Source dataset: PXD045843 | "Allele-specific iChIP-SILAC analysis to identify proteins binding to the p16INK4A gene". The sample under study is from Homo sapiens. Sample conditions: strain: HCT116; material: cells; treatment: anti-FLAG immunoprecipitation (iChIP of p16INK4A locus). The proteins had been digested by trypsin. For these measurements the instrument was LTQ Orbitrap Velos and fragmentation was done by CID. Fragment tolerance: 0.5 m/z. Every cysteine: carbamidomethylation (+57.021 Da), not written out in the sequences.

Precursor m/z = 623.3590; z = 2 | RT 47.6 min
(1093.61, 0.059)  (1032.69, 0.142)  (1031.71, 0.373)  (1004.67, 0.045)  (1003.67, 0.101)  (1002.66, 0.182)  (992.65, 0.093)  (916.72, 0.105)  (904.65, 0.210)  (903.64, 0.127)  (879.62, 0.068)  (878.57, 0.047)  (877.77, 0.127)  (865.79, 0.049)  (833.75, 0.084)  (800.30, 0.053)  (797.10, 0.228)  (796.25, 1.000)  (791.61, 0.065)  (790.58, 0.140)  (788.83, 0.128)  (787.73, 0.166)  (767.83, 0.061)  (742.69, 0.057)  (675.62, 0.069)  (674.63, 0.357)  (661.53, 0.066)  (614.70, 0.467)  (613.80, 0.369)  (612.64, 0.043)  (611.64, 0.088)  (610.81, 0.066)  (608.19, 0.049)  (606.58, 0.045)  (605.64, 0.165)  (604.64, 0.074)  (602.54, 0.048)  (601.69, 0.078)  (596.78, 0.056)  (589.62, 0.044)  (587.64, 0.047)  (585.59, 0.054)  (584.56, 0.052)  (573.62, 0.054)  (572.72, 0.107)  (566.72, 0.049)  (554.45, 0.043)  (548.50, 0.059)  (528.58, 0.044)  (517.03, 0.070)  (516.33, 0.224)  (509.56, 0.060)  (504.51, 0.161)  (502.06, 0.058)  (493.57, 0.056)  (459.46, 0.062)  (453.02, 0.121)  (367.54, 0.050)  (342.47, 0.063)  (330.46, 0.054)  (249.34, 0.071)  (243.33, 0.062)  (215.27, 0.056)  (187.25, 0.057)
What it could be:
1. TLDELGIHLTK(+6) 0.99
Mods: a heavy SILAC label on K11
Monoisotopic mass: 1244.7072 Da
Precursor error: -3.0 ppm
Matched intensity: 35%
Bond coverage: 8 of 10
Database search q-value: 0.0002
Protein: 116 kDa U5 small nuclear ribonucleoprotein component (EFTUD2, Q15029)
Measured neutral mass: 1244.703 Da
Peak annotations:
m/z 367.54: y3+
m/z 504.51: y4+
m/z 674.63: y6+
m/z 787.73: y7+
m/z 916.72: y8+
m/z 1031.71: y9+
m/z 516.33: y9++
m/z 215.27: b2+
m/z 330.46: b3+
m/z 459.46: b4+
m/z 742.69: b7+
m/z 879.62: b8+
m/z 992.65: b9+
m/z 1093.61: b10+
m/z 554.45: b5-H2O+
m/z 187.25: a2+
m/z 614.70: parent-H2O++
m/z 675.62: y6+ isotope
m/z 1032.69: y9+ isotope